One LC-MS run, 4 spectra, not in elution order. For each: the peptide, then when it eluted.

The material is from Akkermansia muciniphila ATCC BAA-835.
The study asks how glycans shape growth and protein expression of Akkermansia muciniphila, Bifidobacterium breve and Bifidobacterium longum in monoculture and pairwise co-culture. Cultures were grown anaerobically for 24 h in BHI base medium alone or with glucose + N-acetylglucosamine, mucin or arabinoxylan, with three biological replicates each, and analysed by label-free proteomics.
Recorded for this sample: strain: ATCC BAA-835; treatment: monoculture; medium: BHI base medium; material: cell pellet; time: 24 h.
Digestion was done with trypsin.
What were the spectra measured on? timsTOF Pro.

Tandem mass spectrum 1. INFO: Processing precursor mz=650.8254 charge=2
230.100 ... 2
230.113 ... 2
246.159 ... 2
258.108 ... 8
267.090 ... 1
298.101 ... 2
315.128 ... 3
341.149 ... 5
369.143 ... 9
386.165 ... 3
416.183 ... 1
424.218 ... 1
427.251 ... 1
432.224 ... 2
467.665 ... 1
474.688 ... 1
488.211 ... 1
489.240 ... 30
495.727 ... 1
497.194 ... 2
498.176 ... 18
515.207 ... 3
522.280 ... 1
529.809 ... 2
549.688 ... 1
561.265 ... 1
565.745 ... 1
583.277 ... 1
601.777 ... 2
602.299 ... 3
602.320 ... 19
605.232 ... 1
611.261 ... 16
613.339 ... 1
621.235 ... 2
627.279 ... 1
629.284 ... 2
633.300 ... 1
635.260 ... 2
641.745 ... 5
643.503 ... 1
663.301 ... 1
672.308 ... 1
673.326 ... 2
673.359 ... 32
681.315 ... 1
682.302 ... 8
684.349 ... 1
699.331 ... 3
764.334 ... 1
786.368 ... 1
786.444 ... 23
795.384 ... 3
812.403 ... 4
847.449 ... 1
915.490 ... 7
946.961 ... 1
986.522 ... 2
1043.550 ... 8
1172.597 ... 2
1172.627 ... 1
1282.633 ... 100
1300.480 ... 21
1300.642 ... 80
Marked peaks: 230.113: a2, 246.159: y2, 258.108: b2, 298.101: b3-17, 315.128: b3, 369.143: b4-17, 386.165: b4, 427.251: int. ELAL, 432.224: y4, 489.240: y5, 497.194: b5-18, 498.176: b5-17, 515.207: b5, 522.280: y11^2+, 602.320: y6, 611.261: b6-17, 673.359: y7, 681.315: b7-18, 682.302: b7-17, 699.331: b7, 786.444: y8, 795.384: b8-17, 812.403: b8, 915.490: y9, 986.522: y10, 1043.550: y11, 1172.597: y12, 1300.642: prec
Sequence: QEGAELALGGEAR
Probability correct: 99%
Could also be: none close
RT: 14.5 min

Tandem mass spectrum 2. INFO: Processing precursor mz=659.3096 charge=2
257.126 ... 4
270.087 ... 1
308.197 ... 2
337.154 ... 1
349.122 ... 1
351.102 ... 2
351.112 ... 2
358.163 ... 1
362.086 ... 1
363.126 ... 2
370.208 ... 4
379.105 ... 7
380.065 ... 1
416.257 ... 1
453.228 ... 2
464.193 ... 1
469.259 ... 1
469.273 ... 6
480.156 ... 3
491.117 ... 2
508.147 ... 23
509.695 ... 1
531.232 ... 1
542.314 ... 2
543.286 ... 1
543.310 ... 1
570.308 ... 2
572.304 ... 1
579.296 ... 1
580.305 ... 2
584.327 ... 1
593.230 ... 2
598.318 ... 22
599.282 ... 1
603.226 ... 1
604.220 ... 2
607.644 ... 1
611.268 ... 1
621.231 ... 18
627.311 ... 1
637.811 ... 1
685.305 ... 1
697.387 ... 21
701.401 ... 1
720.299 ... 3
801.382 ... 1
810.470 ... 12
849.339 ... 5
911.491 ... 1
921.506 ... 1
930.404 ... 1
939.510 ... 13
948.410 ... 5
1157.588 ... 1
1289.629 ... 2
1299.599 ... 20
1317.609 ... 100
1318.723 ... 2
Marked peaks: 257.126: y2, 351.112: a2, 370.208: y3, 379.105: b2, 469.273: y4, 480.156: a3, 508.147: b3, 579.296: y9^2+, 580.305: y5-18, 598.318: y5, 603.226: b4-18, 621.231: b4, 697.387: y6, 720.299: b5, 810.470: y7, 849.339: b6, 921.506: y8-18, 930.404: b7-18, 939.510: y8, 948.410: b7, 1157.588: y9, 1317.609: prec
Sequence: C[+57.0215]W[+31.9898]ELVEVLTH
Probability correct: 90%
Could also be: none close
RT: 22.9 min

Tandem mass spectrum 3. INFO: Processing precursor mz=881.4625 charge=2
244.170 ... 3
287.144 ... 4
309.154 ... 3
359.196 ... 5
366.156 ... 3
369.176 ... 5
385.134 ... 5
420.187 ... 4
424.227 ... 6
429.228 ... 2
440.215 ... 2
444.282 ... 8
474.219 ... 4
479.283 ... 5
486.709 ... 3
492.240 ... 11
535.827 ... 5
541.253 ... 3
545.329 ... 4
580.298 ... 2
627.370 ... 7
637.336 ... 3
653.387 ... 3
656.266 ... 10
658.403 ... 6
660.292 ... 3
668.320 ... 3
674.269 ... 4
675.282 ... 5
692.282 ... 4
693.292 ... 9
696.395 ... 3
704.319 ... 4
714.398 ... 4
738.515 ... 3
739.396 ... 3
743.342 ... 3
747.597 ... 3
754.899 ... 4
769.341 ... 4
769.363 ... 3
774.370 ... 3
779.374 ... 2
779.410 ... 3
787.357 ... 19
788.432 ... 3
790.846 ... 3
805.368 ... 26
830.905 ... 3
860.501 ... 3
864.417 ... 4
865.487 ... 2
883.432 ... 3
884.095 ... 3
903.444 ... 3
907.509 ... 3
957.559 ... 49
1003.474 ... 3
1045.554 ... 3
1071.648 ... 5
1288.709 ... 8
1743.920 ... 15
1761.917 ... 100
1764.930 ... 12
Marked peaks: 244.170: y2, 369.176: b4-18, 444.282: y4, 474.219: b5, 479.283: y9^2+, 535.827: y10^2+, 545.329: y5, 627.370: int. PTTLTL, 658.403: y6, 674.269: b6-18, 692.282: b6, 787.357: b7-18, 788.432: y14^2+, 805.368: b7, 860.501: y8, 957.559: y9, 1003.474: b9, 1288.709: y11, 1761.917: prec
Sequence: EGVTSW[+31.9898]LPTTLTLSPK
Probability correct: 90%
Could also be: none close
RT: 23.3 min

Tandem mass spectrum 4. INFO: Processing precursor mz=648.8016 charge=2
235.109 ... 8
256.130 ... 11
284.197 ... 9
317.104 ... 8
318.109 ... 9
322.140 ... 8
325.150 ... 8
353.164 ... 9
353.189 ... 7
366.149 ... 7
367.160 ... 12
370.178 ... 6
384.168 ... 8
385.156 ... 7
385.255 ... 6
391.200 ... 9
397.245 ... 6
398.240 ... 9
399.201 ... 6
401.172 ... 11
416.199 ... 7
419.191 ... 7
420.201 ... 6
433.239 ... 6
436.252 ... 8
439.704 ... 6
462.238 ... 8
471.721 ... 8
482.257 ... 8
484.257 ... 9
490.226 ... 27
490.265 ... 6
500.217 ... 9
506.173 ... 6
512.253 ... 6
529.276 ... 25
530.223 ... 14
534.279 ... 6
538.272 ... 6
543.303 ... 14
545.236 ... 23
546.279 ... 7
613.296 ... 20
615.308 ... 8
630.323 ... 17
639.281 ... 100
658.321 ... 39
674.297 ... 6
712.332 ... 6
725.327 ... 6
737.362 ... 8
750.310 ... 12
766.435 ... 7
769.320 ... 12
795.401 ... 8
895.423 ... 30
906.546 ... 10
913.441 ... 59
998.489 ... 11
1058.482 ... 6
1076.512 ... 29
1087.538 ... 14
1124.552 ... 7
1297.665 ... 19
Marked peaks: 235.109: int. AY, 256.130: int. PSA, 284.197: b3, 322.140: int. SAY, 366.149: y3-18, 398.240: b4, 419.191: int. PSAY, 490.226: int. PSAYA, 512.253: b5-17, 529.276: b5, 630.323: a6, 639.281: y6, 658.321: b6, 737.362: b7-18, 750.310: y7-18, 895.423: b9-18, 913.441: b9, 1076.512: b10
Sequence: GILNMEPSAYAM
Probability correct: 99%
Could also be: none close
RT: 22.6 min